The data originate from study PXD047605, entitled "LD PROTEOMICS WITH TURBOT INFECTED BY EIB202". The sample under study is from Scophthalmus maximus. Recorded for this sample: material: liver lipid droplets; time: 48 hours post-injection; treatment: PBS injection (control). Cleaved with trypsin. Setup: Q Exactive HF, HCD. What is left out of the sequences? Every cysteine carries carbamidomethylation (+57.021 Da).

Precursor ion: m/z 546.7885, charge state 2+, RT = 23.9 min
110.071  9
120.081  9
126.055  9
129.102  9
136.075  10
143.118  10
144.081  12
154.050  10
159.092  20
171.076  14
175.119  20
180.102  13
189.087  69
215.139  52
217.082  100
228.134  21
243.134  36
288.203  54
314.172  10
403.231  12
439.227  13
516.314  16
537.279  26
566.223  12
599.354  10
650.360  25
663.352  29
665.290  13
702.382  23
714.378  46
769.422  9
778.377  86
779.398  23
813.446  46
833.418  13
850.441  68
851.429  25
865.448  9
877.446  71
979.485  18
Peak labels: imm(Y) = 136.08 | y1+ = 175.12 | a2+ = 215.14 | b2+ = 243.13 | b3+ = 314.17 | y4+ = 537.28 | y5+ = 650.36 | y6+ = 779.40 | y7-NH3+ = 833.42 | y7+ = 850.44 | y8+ = 979.49
Best match: LEAEIAQYR - 99%
Modified residues: none
Precursor error: +1.2 ppm
Bonds covered: 6 of 8
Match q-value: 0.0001
Observed mass: 1091.562 Da
Residues whose order the peaks leave open: A6-Y8
Probably co-isolated: SEVDM[+15.9949]LDIR, charge 2, m/z 547.26; its peaks: b2+ = 217.08 | y2+ = 288.20 | y3+ = 403.23 | y4+ = 516.31 | y5+ = 663.35 | y6+ = 778.38 | y7+ = 877.45